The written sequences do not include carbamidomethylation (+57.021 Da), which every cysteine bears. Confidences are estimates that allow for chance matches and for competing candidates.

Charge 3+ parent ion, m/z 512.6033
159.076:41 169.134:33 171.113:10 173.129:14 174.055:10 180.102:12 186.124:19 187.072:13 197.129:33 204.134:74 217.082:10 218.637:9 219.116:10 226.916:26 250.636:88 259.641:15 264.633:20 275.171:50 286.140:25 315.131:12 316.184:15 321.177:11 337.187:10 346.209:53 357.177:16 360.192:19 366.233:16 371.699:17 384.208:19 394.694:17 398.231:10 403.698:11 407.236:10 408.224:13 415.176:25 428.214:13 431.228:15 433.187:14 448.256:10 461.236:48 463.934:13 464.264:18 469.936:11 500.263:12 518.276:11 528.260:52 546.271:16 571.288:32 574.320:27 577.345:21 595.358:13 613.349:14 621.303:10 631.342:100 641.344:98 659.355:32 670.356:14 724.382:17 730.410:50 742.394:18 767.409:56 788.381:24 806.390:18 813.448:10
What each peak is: 631.342: y7 | 641.344: b5-H2O | 204.134: y2 | 346.209: y4 | 528.260: b4-H2O | 730.410: y8 | 275.171: y3 | 461.236: y5 | 159.076: int DA-CO | 659.355: b5 | 574.320: y6 | 286.140: int GLD | 415.176: b3-H2O | 788.381: b6-H2O | 264.633: b4-H2O 2+ | 186.124: y2-H2O | 806.390: b6 | 742.394: b6-CH4SO | 394.694: b6-H2O 2+ | 357.177: int GLDA | 546.271: b4 | 433.187: b3 | 187.072: int DA | 595.358: b5-CH4SO | 315.131: int DAAG | 518.276: a4 | 403.698: b6 2+ | 321.177: b5-H2O 2+ | 813.448: y9-CH4SO | 171.113: int GL
Match: EM[Oxidation]RILM[Oxidation]VGLDAAGK
Chance of being right: 99%
Competing matches: nothing close
PTMs: oxidation on M2 and oxidation on M6 | Calculated monoisotopic mass: 1534.7847 Da | Mass error: +2.2 ppm | Bonds covered: 10 of 13 | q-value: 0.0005 | Order not shown by the fragments: E1-R3, G13-K14

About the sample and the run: Enzyme: trypsin. Instrument and fragmentation method: Orbitrap Exploris 480, HCD.